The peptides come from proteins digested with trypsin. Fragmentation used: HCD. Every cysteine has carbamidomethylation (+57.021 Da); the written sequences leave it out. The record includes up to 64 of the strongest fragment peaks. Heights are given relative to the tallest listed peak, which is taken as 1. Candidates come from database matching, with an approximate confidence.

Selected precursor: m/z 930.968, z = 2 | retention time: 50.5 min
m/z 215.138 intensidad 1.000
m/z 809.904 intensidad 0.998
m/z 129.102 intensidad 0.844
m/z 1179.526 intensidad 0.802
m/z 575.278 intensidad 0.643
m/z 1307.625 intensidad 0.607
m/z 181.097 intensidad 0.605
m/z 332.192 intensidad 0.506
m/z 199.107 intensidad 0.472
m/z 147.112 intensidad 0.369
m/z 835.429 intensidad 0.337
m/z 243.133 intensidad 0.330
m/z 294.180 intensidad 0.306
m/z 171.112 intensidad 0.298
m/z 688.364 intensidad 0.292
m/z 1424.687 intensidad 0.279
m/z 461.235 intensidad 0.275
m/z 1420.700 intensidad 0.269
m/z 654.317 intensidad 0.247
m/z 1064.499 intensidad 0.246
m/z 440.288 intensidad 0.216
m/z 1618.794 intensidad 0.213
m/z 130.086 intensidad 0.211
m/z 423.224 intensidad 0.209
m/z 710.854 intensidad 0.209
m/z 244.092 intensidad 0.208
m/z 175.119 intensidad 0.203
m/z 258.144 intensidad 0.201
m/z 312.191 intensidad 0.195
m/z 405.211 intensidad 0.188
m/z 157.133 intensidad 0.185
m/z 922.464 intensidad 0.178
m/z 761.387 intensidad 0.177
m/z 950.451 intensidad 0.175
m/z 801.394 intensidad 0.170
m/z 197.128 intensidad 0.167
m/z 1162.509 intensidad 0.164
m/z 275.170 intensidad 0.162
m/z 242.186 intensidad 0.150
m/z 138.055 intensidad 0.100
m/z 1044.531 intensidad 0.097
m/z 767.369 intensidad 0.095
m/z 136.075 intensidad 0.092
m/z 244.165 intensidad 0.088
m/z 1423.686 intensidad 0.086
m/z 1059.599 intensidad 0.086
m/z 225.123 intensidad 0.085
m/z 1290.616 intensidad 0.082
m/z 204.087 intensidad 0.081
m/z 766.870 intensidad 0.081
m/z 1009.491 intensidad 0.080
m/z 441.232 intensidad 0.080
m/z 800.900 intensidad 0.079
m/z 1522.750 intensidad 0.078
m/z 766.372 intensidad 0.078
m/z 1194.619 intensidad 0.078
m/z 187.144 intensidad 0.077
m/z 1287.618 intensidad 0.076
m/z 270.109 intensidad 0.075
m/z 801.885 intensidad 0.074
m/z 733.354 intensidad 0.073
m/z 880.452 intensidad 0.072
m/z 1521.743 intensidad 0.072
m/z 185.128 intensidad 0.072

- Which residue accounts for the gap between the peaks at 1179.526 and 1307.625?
  For a gap of 128.099, the match is lysine (K), with residue mass 128.095.

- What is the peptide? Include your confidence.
    ELPTLKDNDFINEGQK | very strong

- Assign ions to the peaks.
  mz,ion
147.112,y1
275.170,y2
332.192,y3
461.235,y4
575.278,y5
688.364,y6
835.429,y7
950.451,y8
1064.499,y9
1179.526,y10
1307.625,y11
654.317,y11^2
1420.700,y12
710.854,y12^2
1521.743,y13
761.387,y13^2
1618.794,y14
809.904,y14^2
243.133,b2
441.232,b4
129.102,y1-18
130.086,y1-17
258.144,y2-17
1162.509,y10-17
800.900,y14-18^2
801.394,y14-17^2
225.123,b2-18
423.224,b4-18
1009.491,b9-17
215.138,a2
312.191,a3
922.464,precursor-17^2
171.112,internal PT-28
181.097,internal PT-18
199.107,internal PT
242.186,internal LK
244.092,internal NE
440.288,internal PTLK
1522.750,y13 13C

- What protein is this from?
  Phosphatidylinositol 5-phosphate 4-kinase type-2 alpha (PIP4K2A, P48426), residues 229 to 244.

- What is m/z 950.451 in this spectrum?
  mz=950.451; ion=y8; description=the last 8 residues (DFINEGQK), charge 1+